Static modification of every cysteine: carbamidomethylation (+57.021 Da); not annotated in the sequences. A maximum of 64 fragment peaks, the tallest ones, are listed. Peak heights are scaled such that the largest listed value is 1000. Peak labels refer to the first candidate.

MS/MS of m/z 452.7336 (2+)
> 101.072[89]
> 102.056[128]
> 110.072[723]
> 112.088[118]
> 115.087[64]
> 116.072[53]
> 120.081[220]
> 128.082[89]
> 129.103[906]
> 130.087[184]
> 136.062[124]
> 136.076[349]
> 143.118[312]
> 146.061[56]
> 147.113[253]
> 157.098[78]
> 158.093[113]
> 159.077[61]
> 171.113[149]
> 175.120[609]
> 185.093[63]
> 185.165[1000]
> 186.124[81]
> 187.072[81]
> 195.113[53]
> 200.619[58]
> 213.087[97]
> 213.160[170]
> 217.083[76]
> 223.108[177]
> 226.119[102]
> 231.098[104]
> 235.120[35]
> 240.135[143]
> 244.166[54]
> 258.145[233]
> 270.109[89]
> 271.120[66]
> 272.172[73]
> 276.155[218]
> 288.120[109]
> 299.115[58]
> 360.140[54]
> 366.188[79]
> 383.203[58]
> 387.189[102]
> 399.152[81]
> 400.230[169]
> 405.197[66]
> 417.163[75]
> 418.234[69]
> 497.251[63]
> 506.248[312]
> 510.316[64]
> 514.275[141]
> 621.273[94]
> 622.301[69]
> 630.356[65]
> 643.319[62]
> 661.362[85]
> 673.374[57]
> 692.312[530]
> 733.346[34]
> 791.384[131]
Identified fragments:
147.113: y1 +K
276.155: y2 +E
405.197: y3 +E
506.248: y4 +T
621.273: y5 +D
692.312: y6 +A
791.384: y7 +V
213.160: b2 +LV
129.103: y1-18
130.087: y1-17
258.145: y2-18
387.189: y3-18
185.165: a2
270.109: internal ADT-18
288.120: internal ADT
360.140: internal TEE
417.163: internal ADTE
102.056: immonium E
Hits:
- LVADTEEK | near certain, 99%
Modifications: none; Elemental formula: C38H65N9O16; Calculated mass: 903.4549 Da; Precursor error: -2.5 ppm; Backbone bonds with an ion: 7 of 7; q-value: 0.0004; Protein's organism: Neurospora crassa; Precursor neutral mass: 903.453 Da

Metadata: The sample originates from Neurospora crassa. Sample conditions: strain: FGSC 2489; genotype: wild type; medium: Vogel's salts, pre-grown on 2% sucrose; treatment: D-xylose; dose: 2 mM; time: 2 minute. The sample was digested using trypsin. Tandem mass spectra were obtained on Q Exactive.